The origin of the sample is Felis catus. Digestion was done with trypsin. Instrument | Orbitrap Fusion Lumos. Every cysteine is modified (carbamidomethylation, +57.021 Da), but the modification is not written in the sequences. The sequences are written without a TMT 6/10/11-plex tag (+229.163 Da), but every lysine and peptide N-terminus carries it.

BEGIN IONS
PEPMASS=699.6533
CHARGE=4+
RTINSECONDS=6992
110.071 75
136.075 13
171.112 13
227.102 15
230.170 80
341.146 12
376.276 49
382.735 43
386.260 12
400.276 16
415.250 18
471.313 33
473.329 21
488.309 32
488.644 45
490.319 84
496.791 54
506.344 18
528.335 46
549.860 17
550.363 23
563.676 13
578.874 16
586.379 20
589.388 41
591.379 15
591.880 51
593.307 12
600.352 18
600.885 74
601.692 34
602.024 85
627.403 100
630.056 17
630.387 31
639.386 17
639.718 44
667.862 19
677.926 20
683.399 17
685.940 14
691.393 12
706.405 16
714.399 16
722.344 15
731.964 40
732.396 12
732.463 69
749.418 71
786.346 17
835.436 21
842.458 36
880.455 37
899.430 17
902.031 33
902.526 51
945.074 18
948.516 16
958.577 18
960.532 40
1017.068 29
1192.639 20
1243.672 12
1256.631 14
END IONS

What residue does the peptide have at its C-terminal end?
That is lysine (K).

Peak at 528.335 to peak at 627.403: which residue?
The observed gap, 99.068, agrees with the residue mass of valine (V), 99.068.

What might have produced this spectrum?
QGIVHLDLKPENIMCVNK
Match probability: 99%
Close rivals: none in contention

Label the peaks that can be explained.
ion	m/z
b4	627.403
y2	490.319
cleaved tag	230.170
imm(H)	110.071
y4	749.418
b9^2+i	732.463
b7^2	496.791
y11^2	902.526
y1	376.276
b3	528.335
b9^3+i	488.644
b5^2	382.735
y3	589.388
b9^2	731.964
y5	880.455
b12^3	601.692
b12^2	902.031
b9^3	488.309
int DLK	586.379
b2	415.250
b13^2	958.577
b13^3	639.386
int PE	227.102
int GI	171.112
b11^3	563.676
y4-NH3	732.396
int PEN	341.146

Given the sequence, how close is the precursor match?
By calculation the m/z is 699.6524, which means an error of +1.2 ppm.